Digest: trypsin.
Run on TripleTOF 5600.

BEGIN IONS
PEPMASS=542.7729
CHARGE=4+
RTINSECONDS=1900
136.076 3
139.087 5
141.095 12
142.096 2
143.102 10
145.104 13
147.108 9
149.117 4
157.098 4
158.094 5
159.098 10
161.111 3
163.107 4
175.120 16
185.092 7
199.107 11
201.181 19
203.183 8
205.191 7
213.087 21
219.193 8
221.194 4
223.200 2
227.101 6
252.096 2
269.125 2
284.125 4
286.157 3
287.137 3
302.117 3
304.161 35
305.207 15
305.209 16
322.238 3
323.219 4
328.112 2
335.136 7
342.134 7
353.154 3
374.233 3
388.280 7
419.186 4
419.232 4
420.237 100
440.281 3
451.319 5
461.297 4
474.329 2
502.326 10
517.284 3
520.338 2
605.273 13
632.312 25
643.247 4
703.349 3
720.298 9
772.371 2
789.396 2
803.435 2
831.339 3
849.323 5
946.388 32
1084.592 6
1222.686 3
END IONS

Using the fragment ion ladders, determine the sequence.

The precursor, m/z 542.7729 with charge state 4+, has neutral mass 2167.062 Da.

Reading the y ions from the C-terminus, with water plus a proton (19.018) as the start:
y1 175.120: +156.102 = R
y2 304.161: +129.041 = E
y3 419.186: +115.025 = D
y4 605.273: +186.087 = W
y5 720.298: +115.025 = D
y6 849.323: +129.025 = E
y7 946.388: +97.065 = P
The last y ion falls 1221.68 short of MH+, which corresponds to a gap of unknown composition

b series, reading in from the N-terminus, initial value a proton (1.007):
b1 420.237: +419.230 = D with the terminal +304.21
b2 517.284: +97.047 = P
b3 632.312: +115.028 = D
b4 703.349: +71.037 = A
b6 1222.686: +519.337 = a mass that would fit K(+304.21) + S

The steps fix [iTRAQ8plex]-DPDA{519.337}PEDWDER, where a mass stands for residues that they leave open.

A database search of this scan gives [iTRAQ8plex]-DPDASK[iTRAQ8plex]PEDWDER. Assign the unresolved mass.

Gap 519.337 -> SK[iTRAQ8plex] (519.332)
The whole peptide comes to 2167.064 Da, against 2167.062 measured.

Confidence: 0.99
Identified fragments:
y1-17: 158.094
y1: 175.120
internal-PD-28: 185.092
internal-PE-28: 199.107
internal-PD: 213.087
internal-PE: 227.101
internal-PDA: 284.125
y2-17: 287.137
y2: 304.161
whole tag: 305.209
y3: 419.186
b1: 420.237
internal-SK[iTRAQ8plex]-18: 502.326
b2: 517.284
internal-SK[iTRAQ8plex]: 520.338
y4: 605.273
b3: 632.312
b4: 703.349
y5: 720.298
b5-18: 772.371
y6-18: 831.339
y6: 849.323
y7: 946.388
b6: 1222.686